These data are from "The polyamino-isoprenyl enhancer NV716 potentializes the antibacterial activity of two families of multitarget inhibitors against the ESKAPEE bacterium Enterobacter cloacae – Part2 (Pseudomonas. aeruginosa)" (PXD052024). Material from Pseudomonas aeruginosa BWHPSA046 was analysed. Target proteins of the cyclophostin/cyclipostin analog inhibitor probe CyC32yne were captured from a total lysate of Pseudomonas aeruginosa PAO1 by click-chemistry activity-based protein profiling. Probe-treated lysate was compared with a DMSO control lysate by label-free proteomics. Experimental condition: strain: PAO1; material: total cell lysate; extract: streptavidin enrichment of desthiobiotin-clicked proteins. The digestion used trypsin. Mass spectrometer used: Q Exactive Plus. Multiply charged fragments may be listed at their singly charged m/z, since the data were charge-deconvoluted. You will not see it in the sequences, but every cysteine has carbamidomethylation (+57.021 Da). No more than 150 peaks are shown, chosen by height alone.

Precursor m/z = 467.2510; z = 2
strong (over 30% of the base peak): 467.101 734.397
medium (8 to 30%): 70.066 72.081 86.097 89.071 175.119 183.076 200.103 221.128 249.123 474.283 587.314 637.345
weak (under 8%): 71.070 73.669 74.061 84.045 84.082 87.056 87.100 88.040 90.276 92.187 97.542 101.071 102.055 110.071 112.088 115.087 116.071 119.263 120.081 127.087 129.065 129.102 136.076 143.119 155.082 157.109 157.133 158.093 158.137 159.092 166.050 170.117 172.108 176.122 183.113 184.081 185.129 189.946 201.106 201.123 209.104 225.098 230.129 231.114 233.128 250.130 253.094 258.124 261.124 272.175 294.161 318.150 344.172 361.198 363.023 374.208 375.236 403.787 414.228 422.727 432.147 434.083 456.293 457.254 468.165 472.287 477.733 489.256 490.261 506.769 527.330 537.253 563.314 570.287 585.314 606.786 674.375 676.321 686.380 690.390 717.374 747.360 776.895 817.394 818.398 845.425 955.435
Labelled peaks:
  175.119 y(1)
  361.198 y(2)
  474.283 y(3)
  637.345 y(4)
  734.397 y(5)
  200.103 b(2)
  157.109 y(1)-H2O
  158.093 y(1)-NH3
  344.172 y(2)-NH3
  457.254 y(3)-NH3
  717.374 y(5)-NH3
  845.425 y(6)-NH3
  183.076 b(2)-NH3
  172.108 a(2)
  233.128 PY-CO internal
  261.124 PY internal
  374.208 PYL internal
  70.066 Imm-P
  84.045 Imm-Q-NH3
  86.097 Imm-L/I
  101.071 Imm-Q
  112.088 Imm-R-NH3
  136.076 Imm-Y
  159.092 Imm-W
  71.070 Imm-P iso1
  87.100 Imm-L/I iso1
  176.122 y(1) iso1
  184.081 b(2)-NH3 iso1
  201.106 b(2) iso1
First choice: AQPYLWR, 98%
Modifications: none
Formula: C45H64N12O10
Monoisotopic mass: 932.4868 Da
Cleavages seen: 5 of 6
From protein: Polyphosphate:AMP phosphotransferase (PA3455, Q9HYF1)
Neutral mass: 932.487 Da